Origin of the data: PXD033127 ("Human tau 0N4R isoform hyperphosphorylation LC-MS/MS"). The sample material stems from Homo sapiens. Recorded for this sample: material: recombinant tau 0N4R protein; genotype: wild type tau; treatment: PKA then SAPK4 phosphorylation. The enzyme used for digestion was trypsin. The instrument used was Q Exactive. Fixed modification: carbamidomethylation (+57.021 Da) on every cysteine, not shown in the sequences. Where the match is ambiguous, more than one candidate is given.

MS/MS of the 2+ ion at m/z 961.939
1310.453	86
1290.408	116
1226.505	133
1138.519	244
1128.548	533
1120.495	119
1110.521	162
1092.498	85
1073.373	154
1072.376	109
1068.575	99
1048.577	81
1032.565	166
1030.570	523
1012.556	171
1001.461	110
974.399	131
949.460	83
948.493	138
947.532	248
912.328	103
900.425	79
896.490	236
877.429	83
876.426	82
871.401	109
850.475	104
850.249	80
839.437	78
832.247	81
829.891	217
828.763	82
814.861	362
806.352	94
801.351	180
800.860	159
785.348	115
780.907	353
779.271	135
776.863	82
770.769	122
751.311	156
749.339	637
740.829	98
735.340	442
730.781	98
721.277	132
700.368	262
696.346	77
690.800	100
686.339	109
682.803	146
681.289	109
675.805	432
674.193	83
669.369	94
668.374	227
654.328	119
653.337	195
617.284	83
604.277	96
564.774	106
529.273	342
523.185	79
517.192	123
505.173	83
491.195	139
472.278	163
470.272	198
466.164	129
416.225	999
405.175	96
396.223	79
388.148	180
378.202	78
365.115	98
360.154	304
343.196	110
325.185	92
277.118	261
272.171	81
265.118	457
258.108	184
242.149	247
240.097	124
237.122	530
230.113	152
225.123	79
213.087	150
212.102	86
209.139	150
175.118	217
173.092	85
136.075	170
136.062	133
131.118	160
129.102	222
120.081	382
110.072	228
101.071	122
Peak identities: 110.07 imm H, 120.08 imm F, 136.08 imm Y, 237.12 a2, 265.12 b2, 360.15 int PDF, 378.20 b3, 491.20 int PDFM, 604.28 int PDFML, 675.81 b12++, 740.83 b13-NH3++, 749.34 b13++, 785.35 y6, 801.35 b7, 806.35 b14-NH3++, 814.86 b14++, 829.89 y14++, 871.40 b15++, 900.43 b8, 1001.46 b9, 1138.52 b10
Possible sequences: {"TYLNGDHVTHPDFMLY": "99%"}
PTMs: none
Calculated monoisotopic mass: 1921.8669 Da
Matched intensity: 29%
Bond coverage: 10 of 15
Organism: Schistosoma japonicum
Measured neutral mass: 1921.863 Da
Specificity: one end was not made by the enzyme
Order not fixed by the main ion series: T1-Y2, N4-H7, P11-D12